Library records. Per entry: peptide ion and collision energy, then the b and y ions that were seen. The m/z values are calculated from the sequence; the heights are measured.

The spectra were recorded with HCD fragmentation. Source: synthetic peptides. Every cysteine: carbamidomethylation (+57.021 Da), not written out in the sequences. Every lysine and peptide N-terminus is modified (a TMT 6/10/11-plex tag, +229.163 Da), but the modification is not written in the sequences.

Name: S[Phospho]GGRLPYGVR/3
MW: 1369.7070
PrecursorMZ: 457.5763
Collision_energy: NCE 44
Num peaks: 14
175.119 100 y1
274.187 4 y2
296.166 14 y5^2
331.209 31 y3
334.160 15 b4^2
390.702 4 b5^2
454.190 1 b2
459.269 3 y8^2
487.780 5 y9^2
494.272 35 y4
511.211 3 b3
520.760 1 b7^2
591.325 82 y5
704.409 14 y6

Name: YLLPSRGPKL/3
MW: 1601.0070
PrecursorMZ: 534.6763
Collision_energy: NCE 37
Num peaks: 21
132.102 4 y1
293.710 14 y3^2
322.221 8 y4^2
393.234 50 b1
400.271 5 y5^2
443.787 2 y6^2
480.297 65 b6^2
489.360 16 y2
492.314 39 y7^2
506.318 96 b2
508.808 10 b7^2
548.856 33 y8^2
586.413 33 y3
605.398 40 y9^2
619.402 100 b3
643.434 67 y4
716.454 3 b4
803.486 7 b5
983.620 11 y7
1096.704 3 y8
1209.788 1 y9

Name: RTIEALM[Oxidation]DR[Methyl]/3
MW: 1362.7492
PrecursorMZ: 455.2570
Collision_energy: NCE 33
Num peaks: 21
189.135 100 y1
193.639 10 b1^2
244.163 15 b2^2
282.644 4 y4^2
300.705 4 b3^2
304.162 14 y2
318.163 2 y5^2
365.226 51 b4^2
400.745 27 b5^2
451.197 16 y3
457.287 37 b6^2
487.319 2 b2
530.805 9 b7^2
564.281 10 y4
588.318 24 b8^2
635.318 12 y5
729.446 3 b4
764.361 5 y6
800.483 4 b5
877.445 3 y7
913.567 2 b6

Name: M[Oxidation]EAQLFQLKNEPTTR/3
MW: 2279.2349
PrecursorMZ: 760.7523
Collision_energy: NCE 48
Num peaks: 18
175.119 82 y1
276.167 18 y2
377.206 11 b1
474.267 100 y4
506.248 13 b2
537.809 2 y7^2
577.285 7 b3
594.351 2 y8^2
603.310 9 y5
705.344 8 b4
717.353 11 y6
788.456 2 y11^2
818.428 3 b5
888.004 2 y13^2
1074.610 5 y7
1187.695 3 y8
1315.753 3 y9
1462.822 2 y10

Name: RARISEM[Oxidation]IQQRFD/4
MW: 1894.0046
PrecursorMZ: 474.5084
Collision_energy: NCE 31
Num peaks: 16
281.113 3 y2
314.861 34 b6^3
347.169 3 y5^2
363.873 100 b7^3
401.567 17 b8^3
403.711 3 y6^2
437.214 17 y3
444.254 28 b9^3
471.788 31 b6^2
538.974 7 b11^3
545.305 69 b7^2
565.273 79 y4
601.847 14 b8^2
665.877 3 b9^2
693.331 59 y5
806.416 10 y6

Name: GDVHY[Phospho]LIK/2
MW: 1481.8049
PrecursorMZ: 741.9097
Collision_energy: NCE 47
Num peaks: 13
287.192 6 b1
319.677 4 b4^2
376.276 34 y1
402.219 100 b2
441.191 3 b5^2
489.360 12 y2
501.287 35 b3
602.444 12 y3
638.346 37 b4
845.474 4 y4
881.376 10 b5
994.460 3 b6
1081.601 2 y6

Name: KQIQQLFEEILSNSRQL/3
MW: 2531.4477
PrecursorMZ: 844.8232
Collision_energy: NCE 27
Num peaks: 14
478.818 40 b4^2
542.848 60 b5^2
599.390 100 b6^2
672.924 60 b7^2
704.369 60 y6
737.445 60 b8^2
801.966 100 b9^2
817.453 80 y7
858.508 100 b10^2
915.050 40 b11^2
930.537 20 y8
1059.579 20 y9
1188.622 40 y10
1335.690 20 y11